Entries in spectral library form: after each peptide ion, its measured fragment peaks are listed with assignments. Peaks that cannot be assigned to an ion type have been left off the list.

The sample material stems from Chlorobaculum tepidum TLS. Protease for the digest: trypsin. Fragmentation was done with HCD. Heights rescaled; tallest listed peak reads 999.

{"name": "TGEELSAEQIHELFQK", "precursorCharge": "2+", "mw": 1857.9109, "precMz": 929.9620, "mz": [187.071, 258.144, 259.092, 260.125, 270.108, 288.118, 316.114, 380.193, 399.152, 417.162, 422.241, 535.323, 664.367, 801.424, 914.510, 1171.608, 1242.648, 1311.660, 1324.604, 1329.679, 1437.671, 1442.779], "intensity": [214, 289, 412, 161, 222, 539, 270, 221, 226, 387, 438, 292, 261, 446, 396, 333, 303, 146, 207, 999, 224, 255], "annotation": ["int. GE", "y2-NH3", "int. EE", "a3", "b3-H2O", "b3", "int. GEE", "int. IHE", "b4-H2O", "b4", "y3", "y4", "y5", "y6", "y7", "y9", "y10", "y11-H2O", "b12", "y11", "b13", "y12"]}
Reliability: confident

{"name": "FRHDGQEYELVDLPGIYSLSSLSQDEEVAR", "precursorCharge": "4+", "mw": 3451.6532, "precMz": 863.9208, "mz": [201.123, 246.156, 268.165, 293.113, 345.224, 435.696, 474.267, 517.229, 556.265, 581.749, 603.310, 638.291, 687.824, 718.337, 745.338, 801.880, 802.382, 829.373, 846.395, 870.388, 878.916, 879.418, 933.426, 1046.511, 1051.507, 1133.542, 1162.491, 1220.575, 1333.651, 1374.638, 1489.666, 1584.752, 1602.754], "intensity": [101, 119, 240, 79, 96, 165, 169, 82, 148, 517, 319, 420, 169, 264, 880, 260, 325, 110, 256, 202, 239, 328, 999, 266, 104, 287, 244, 539, 92, 128, 355, 102, 345], "annotation": ["int. SL", "y2", "int. LPG", "int. EY", "y3", "b7^2", "y4", "b8^2", "b4", "b9^2", "y5", "b10^2", "b11^2", "y6", "b12^2", "b13^2", "b13^2 13C", "y7-NH3", "y7", "b7", "b15^2", "b15^2 13C", "y8", "y9", "b18-H2O^2", "y10", "b9", "y11", "y12", "b11", "b12", "b13-H2O", "b13"]}
Reliability: confident

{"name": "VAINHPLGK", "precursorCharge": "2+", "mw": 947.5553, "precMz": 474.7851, "mz": [186.123, 204.134, 414.273, 425.250, 436.230, 665.375, 778.457, 849.497], "intensity": [200, 374, 999, 186, 209, 630, 479, 460], "annotation": ["y2-H2O", "y2", "y4", "y8^2", "int. AINH", "y6", "y7", "y8"]}
Reliability: confident

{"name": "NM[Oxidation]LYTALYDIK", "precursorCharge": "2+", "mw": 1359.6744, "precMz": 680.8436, "mz": [198.087, 245.059, 260.196, 262.085, 286.177, 375.170, 375.223, 449.240, 520.273, 538.287, 651.374, 722.412, 823.457, 986.521, 1099.602], "intensity": [175, 171, 319, 999, 108, 199, 131, 136, 105, 316, 140, 199, 540, 719, 492], "annotation": ["b2-CH4SO", "b2-NH3", "y2", "b2", "int. TAL", "b3", "y3", "int. LYTA", "y4-H2O", "y4", "y5", "y6", "y7", "y8", "y9"]}
Reliability: confident

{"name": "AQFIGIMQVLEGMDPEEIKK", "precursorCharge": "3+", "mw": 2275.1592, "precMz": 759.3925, "mz": [183.076, 185.165, 200.103, 213.159, 215.138, 228.133, 233.165, 243.134, 260.105, 261.159, 275.208, 302.153, 318.181, 347.171, 356.147, 430.215, 443.233, 469.228, 646.379, 743.429, 1046.518, 1175.563, 1288.648, 1387.713], "intensity": [359, 210, 795, 193, 181, 138, 285, 103, 199, 145, 193, 131, 173, 402, 200, 130, 143, 159, 308, 999, 489, 400, 526, 183], "annotation": ["b2-NH3", "int. VL-CO", "b2", "int. VL", "int. LE-CO", "int. QV", "int. FI-CO", "int. LE", "int. MQ", "int. FI", "y2", "int. GIM", "int. FIG", "b3", "int. PEE", "int. GIMQ", "b4-NH3", "int. PEEI", "y5", "y6", "y9", "y10", "y11", "y12"]}
Reliability: confident